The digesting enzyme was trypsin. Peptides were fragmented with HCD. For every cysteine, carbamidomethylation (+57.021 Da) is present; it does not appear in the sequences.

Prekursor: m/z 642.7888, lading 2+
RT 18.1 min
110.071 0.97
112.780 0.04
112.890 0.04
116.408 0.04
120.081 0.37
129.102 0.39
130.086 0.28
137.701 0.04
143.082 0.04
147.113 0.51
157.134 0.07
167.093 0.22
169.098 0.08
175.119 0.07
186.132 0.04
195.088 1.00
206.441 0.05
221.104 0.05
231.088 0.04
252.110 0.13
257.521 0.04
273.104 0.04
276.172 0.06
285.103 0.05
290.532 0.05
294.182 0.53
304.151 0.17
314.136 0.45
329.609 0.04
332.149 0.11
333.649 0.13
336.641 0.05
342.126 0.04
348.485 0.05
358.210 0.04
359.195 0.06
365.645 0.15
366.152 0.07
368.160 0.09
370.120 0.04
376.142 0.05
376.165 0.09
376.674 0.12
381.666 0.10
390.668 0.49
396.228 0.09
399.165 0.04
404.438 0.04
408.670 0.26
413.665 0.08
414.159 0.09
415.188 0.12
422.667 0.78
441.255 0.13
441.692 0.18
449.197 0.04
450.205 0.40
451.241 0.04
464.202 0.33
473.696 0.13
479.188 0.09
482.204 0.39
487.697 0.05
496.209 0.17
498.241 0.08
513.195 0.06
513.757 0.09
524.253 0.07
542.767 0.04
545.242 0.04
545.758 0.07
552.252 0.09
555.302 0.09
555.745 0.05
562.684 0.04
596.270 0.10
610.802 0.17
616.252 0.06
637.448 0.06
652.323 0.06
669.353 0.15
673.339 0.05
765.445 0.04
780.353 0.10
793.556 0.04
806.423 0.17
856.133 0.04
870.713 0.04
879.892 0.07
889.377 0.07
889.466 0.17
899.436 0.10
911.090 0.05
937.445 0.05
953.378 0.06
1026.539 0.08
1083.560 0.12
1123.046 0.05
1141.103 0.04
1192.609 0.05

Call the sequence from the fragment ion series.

The uncharged mass of the precursor at m/z 642.7888 (2+) is 1283.563 Da.

Series: y; read from: C-terminus; start: water plus a proton (19.018):
y1 147.113: +128.095 = K
y2 294.182: +147.069 = F
y3 441.255: +147.073 = F
y4 555.302: +114.047 = N
y5 669.353: +114.051 = N
From the last y ion to the intact peptide (MH+): 615.22 = a gap, not read here

b ladder, starting at 1.007 for a proton, read from the N-terminus:
b2 195.088: +194.081 = possibly G + H
b3 332.149: +137.061 = H
b4 479.188: +147.039 = M(+15.99)
b5 616.252: +137.064 = H

From these steps alone: <gap 194.081>HM[Oxidation]HNNFFK.

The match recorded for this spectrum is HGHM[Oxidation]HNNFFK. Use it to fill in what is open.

Gap 194.081 -> HG (194.080)
The peptide's calculated mass is 1283.562 Da.

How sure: 99%
Peak assignments: 110.071 (H immonium), 120.081 (F immonium), 129.102 (y1-H2O), 130.086 (y1-NH3), 147.113 (y1), 167.093 (a2), 195.088 (b2), 252.110 (int HN), 276.172 (y2-H2O), 285.103 (int HM[Oxidation]), 294.182 (y2), 304.151 (a3), 314.136 (b3-H2O), 332.149 (b3), 342.126 (int GHM[Oxidation]), 365.645 (b6++), 366.152 (int HNN), 376.165 (int NNF), 413.665 (b7-H2O++), 414.159 (b7-NH3++), 415.188 (b4-CH4SO), 422.667 (b7++), 441.255 (y3), 479.188 (b4), 487.697 (b8-NH3++), 496.209 (b8++), 513.195 (int M[Oxidation]HNN), 513.757 (y8-CH4SO++), 545.758 (y8++), 555.302 (y4), 616.252 (b5), 652.323 (y5-NH3), 669.353 (y5)